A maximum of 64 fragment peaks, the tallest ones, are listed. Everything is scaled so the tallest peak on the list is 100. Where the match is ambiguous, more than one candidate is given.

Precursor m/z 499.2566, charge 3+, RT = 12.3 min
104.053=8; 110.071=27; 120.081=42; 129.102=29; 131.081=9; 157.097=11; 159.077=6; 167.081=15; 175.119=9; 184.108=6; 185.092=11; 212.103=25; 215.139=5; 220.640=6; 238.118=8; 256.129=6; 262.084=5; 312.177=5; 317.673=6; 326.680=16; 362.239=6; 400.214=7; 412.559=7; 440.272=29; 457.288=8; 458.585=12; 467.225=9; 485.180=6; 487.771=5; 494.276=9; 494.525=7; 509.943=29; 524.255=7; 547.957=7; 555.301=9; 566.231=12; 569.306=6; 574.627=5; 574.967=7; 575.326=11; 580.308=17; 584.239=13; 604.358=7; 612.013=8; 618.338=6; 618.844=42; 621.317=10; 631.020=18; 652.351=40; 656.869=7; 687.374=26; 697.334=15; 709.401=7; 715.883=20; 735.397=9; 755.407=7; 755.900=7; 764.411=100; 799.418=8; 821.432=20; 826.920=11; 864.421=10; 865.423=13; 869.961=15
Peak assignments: 440.272 y3 +HRK; 220.640 y3 2+; 555.301 y4 +D; 652.351 y5 +P; 326.680 y5 2+; 799.418 y6 +F; 400.214 y6 2+; 618.338 y10 2+; 412.559 y10 3+; 485.180 b4; 697.334 b6 +VI; 129.102 y1-H2O; 317.673 y5-H2O 2+; 104.053 imm. M; 110.071 imm. H; 120.081 imm. F
Suggested sequence: MEHSVIFPDHRK (0.99)
Theoretical neutral mass: 1494.7402 Da; Precursor mass error: +5.2 ppm; Species: Akkermansia muciniphila; Observed mass: 1494.748 Da; Residues the ladder does not order: M1-E2, H3-S4, V5-I6, H10-K12

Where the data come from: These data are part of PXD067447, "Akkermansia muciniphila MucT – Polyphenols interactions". This one is from Akkermansia muciniphila ATCC BAA-835. Proteolytic enzyme: trypsin. Measured on Orbitrap Exploris 480 (HCD).